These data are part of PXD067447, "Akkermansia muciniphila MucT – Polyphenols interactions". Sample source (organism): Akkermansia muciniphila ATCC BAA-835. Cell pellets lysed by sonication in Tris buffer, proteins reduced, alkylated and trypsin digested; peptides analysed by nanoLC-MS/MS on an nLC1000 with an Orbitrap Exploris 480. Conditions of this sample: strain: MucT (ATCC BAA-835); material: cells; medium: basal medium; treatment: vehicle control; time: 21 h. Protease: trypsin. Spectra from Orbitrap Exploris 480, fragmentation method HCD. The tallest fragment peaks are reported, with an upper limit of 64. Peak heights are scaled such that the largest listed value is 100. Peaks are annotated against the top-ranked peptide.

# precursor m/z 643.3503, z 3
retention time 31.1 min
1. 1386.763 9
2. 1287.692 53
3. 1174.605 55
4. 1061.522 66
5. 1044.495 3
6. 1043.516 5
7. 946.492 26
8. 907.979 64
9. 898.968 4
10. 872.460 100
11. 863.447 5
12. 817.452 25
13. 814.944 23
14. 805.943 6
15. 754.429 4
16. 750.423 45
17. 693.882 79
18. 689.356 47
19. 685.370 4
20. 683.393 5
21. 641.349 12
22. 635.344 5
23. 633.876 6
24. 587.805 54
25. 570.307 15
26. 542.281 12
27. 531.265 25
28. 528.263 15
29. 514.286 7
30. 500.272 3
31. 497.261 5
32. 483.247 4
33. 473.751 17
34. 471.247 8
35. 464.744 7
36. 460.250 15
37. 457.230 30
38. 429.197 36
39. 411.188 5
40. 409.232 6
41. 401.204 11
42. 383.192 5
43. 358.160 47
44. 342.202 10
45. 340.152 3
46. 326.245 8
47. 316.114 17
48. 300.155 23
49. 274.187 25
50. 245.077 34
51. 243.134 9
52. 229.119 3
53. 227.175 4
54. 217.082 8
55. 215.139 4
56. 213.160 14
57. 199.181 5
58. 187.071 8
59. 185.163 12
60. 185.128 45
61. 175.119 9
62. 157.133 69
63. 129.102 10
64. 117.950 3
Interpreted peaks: 175.119 = y_1 | 274.187 = y_2 | 460.250 = y_4 | 689.356 = y_6 | 817.452 = y_7 | 409.232 = y_7++ | 946.492 = y_8 | 473.751 = y_8++ | 1061.522 = y_9 | 531.265 = y_9++ | 1174.605 = y_10 | 587.805 = y_10++ | 1287.692 = y_11 | 1386.763 = y_12 | 693.882 = y_12++ | 750.423 = y_13++ | 814.944 = y_14++ | 872.460 = y_15++ | 907.979 = y_16++ | 185.128 = b_2 | 300.155 = b_3 | 429.197 = b_4 | 542.281 = b_5 | 641.349 = b_6 | 754.429 = b_7 | 464.744 = y_8-H2O++ | 1043.516 = y_9-H2O | 1044.495 = y_9-NH3 | 635.344 = y_11-H2O++ | 685.370 = y_12-NH3++ | 805.943 = y_14-H2O++ | 863.447 = y_15-H2O++ | 898.968 = y_16-H2O++ | 411.188 = b_4-H2O | 157.133 = a_2 | 401.204 = a_4 | 514.286 = a_5 | 185.163 = LV-CO internal | 187.071 = AD internal | 199.181 = LL-CO internal | 213.160 = LV internal | 215.139 = EL-CO internal | 217.082 = DE-CO internal | 227.175 = LL internal | 229.119 = LD internal | 243.134 = EL internal | 245.077 = DE internal | 316.114 = ADE internal | 326.245 = LVL internal | 340.152 = DEL-H2O internal | 342.202 = ELV internal | 358.160 = DEL internal | 457.230 = DELV internal | 471.247 = LLDE internal
Likeliest peptide: LADELVLLDEKTQGEVR (prob. 99%)
Modified residues: none | Calculated mass: 1927.0262 Da | Backbone bonds with an ion: 14 of 16 | Protein's organism: Akkermansia muciniphila | Order taken from the database: T12-Q13, G14-E15